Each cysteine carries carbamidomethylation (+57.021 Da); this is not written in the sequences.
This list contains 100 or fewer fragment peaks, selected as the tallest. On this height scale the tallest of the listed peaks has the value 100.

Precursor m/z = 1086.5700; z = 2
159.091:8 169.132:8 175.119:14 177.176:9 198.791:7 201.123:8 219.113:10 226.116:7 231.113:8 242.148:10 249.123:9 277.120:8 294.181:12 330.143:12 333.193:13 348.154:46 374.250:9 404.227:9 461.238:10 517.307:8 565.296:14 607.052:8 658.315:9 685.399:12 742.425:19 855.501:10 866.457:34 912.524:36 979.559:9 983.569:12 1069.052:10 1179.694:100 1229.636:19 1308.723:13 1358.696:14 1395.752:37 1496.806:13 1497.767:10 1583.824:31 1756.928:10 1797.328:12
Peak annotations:
333.193	y2
404.227	y3
517.307	y4
685.399	y6
742.425	y7
855.501	y8
912.524	y9
983.569	y10
1179.694	y12
1308.723	y13
1395.752	y14
1496.806	y15
1583.824	y16
277.120	b2
348.154	b3
461.238	b4
330.143	b3-H2O
658.315	b6-H2O
249.123	a2
219.113	int FA
226.116	int GPA
242.148	int LQ
159.091	imm W
Interpretation: EFALQSTSEPVAGLGPALAWK (confidence 99%)
PTMs: none
Elemental formula: C100H154N24O30
Theoretical neutral mass: 2171.1263 Da
Precursor mass error: -0.4 ppm
Explained intensity: 67%
Backbone bonds with an ion: 16 of 20
From protein: Elongator complex protein 1 (ELP1, O95163)
Protein positions: 227-247
Taxon: Homo sapiens
Order not shown by the fragments: E1-F2, P10-V11, P16-A17, W20-K21

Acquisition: Taxon: Homo sapiens. Sample conditions: material: cultured cells; medium: RPMI 1640 with 10% fetal calf serum. Protein digestion was performed with trypsin. These are HCD spectra.